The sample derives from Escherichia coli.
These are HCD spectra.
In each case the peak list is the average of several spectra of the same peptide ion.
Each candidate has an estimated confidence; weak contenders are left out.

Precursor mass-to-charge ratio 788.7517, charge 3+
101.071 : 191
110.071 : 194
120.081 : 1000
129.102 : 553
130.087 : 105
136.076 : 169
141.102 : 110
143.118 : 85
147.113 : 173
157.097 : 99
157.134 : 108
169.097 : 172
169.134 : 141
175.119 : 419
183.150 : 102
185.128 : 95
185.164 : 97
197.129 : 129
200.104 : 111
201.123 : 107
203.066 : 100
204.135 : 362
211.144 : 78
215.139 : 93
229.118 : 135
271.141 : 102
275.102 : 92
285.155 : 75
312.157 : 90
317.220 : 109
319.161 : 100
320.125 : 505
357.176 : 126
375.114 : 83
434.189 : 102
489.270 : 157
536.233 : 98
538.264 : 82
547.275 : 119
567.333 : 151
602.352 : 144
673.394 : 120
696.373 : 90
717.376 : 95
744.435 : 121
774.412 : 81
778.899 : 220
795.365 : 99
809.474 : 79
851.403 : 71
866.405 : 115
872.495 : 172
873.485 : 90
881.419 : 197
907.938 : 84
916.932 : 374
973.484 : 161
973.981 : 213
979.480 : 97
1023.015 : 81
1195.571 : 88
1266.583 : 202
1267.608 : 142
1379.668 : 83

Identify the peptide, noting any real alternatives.
#1 SDGDVALHALTDALLGAAALGDIGK (0.99)

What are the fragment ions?
129.102 y1-H2O
204.135 y2
1266.583 b13
110.071 imm H
147.113 y1
872.495 y10
489.270 y5
602.352 y6
357.176 internal ALGD
744.435 y8
673.394 y7
866.405 b9
200.104 internal GAA
317.220 y3
130.087 y1-NH3
271.141 internal GAAA
203.066 b2
795.365 b8
979.480 b10
873.485 y10 iso1
1195.571 b12
1379.668 b14
375.114 b4